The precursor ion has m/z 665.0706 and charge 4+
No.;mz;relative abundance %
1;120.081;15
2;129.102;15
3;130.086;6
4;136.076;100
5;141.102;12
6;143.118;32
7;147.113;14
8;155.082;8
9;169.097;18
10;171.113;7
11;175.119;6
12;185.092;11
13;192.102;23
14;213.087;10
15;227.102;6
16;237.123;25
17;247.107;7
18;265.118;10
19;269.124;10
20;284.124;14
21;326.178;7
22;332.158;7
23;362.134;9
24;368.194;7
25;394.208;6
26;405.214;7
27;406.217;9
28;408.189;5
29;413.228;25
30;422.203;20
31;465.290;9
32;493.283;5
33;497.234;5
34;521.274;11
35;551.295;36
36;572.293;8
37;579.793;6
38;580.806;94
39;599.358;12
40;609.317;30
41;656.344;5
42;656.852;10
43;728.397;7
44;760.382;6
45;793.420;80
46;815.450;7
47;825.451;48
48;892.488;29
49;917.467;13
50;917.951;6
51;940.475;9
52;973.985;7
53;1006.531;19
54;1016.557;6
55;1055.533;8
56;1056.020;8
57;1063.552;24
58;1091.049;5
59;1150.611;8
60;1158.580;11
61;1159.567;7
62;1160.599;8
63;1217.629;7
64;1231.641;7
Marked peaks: 136.076: immonium Y, 825.451: y6+, 413.228: y6++, 237.123: a2+, 120.081: immonium F, 129.102: y1-H2O+, 284.124: internal DPA, 147.113: y1+, 599.358: y4+, 265.118: b2+, 362.134: b3-H2O+, 940.475: y7+, 1150.611: y9+, 247.107: b2-H2O+, 332.158: internal PAY, 973.985: y16++, 728.397: y5+, 130.086: y1-NH3+
Possible sequences:
- YTDPAYLAQHAM(+15.99)EPLDPEFYK(+14.02)K (35%)
- anything else (65%)

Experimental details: Recorded for this sample: organism: Metallosphaera javensis and Candidatus Micrarchaeota ARM-1; material: whole cells; treatment: co-culture with symbiont ARM-1. Digestion was done with trypsin. Instrument: Orbitrap Exploris 480, HCD.